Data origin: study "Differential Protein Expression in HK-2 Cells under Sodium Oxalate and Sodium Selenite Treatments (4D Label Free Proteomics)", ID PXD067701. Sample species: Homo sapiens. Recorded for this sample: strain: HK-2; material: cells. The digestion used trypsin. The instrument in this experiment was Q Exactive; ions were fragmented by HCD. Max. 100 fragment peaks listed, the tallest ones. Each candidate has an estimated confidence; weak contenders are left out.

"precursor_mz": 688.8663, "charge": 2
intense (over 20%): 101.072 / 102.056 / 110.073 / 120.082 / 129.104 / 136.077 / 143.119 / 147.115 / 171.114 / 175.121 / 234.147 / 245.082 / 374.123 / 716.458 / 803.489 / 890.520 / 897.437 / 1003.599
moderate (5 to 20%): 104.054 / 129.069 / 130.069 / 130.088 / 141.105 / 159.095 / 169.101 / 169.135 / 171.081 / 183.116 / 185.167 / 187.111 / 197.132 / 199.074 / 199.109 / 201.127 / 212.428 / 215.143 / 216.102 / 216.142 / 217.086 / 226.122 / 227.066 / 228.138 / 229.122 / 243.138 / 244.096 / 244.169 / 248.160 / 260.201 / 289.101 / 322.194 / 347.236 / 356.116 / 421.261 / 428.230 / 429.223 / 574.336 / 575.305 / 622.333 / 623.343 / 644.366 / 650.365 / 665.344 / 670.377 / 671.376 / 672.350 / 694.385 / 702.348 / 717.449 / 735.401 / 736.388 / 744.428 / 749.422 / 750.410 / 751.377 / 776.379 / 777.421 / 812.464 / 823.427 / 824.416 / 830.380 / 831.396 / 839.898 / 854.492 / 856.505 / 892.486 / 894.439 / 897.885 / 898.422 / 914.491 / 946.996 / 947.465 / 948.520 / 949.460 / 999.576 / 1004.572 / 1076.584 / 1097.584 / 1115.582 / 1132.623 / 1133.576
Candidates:
* EDELSSPVVVFR, 99%
Mods: none
Elemental formula: C61H97N15O21
Calculated mass: 1375.6983 Da
Mass error: +14.3 ppm
Bonds covered: 8 of 11
Measured neutral mass: 1375.718 Da
Residues whose order the peaks leave open: E1-D2, P7-V9
Assigned peaks:
y1	175.121
y2	322.194
y3	421.261
y6	716.458
y7	803.489
y8	890.520
y9	1003.599
b2	245.082
b3	374.123
b2-H2O	227.066
b3-H2O	356.116
a1	102.056
a2	217.086
imm. F	120.082